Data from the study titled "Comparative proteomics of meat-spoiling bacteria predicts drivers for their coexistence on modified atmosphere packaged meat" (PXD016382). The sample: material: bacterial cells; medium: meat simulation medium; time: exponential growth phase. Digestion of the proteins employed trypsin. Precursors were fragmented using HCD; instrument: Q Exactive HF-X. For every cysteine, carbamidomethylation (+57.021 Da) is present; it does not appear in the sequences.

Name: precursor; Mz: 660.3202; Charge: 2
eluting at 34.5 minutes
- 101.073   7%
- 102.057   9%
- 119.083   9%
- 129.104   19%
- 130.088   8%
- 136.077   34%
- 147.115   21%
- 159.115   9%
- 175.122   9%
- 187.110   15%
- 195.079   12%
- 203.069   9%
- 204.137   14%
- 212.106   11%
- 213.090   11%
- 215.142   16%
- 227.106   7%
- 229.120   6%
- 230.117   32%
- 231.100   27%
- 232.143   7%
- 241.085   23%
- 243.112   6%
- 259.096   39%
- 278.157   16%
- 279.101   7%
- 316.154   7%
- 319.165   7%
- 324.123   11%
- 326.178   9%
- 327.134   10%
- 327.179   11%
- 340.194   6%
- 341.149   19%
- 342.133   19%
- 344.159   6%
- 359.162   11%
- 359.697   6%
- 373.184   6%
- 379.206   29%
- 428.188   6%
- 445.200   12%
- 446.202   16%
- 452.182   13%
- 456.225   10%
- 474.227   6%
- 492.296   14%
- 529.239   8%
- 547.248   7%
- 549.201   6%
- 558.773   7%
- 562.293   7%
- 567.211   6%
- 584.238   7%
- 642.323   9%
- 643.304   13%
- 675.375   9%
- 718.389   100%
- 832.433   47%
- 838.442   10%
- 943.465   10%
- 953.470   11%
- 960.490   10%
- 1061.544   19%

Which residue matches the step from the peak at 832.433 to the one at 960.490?
Between the peaks lies a gap of 128.057, matching glutamine (Q), for which the residue mass is 128.059.

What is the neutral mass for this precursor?
M = (m/z − 1.00728) × 2 = 1318.626 Da.

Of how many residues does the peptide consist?
Its length is 11 residues.

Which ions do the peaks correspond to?
147.115 -> y(1) +K, 278.157 -> y(2) +M, 379.206 -> y(3) +T, 492.296 -> y(4) +L, 718.389 -> y(6) +PE, 359.697 -> y(6)^2, 832.433 -> y(7) +N, 960.490 -> y(8) +Q, 1061.544 -> y(9) +T, 259.096 -> b(2) +EE, 129.104 -> y(1)-H2O, 130.088 -> y(1)-NH3, 943.465 -> y(8)-NH3, 241.085 -> b(2)-H2O, 342.133 -> b(3)-H2O, 584.238 -> b(5)-H2O, 102.057 -> a(1), 231.100 -> a(2), 212.106 -> internal-NP, 215.142 -> internal-LT, 227.106 -> internal-PE, 230.117 -> internal-TQ, 243.112 -> internal-QN, 340.194 -> internal-PEL, 341.149 -> internal-NPE, 344.159 -> internal-TQN, 359.162 -> internal-ETQ, 101.073 -> Imm-Q

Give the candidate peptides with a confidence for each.
1. EETQNPELTMK [99%]
Another precursor seems to contribute: SDYDYLDKDGK/2 at m/z 659.80, with 203.069 -> b(2), 204.137 -> y(2), 319.165 -> y(3), 562.293 -> y(5), 675.375 -> y(6), 838.442 -> y(7), 953.470 -> y(8)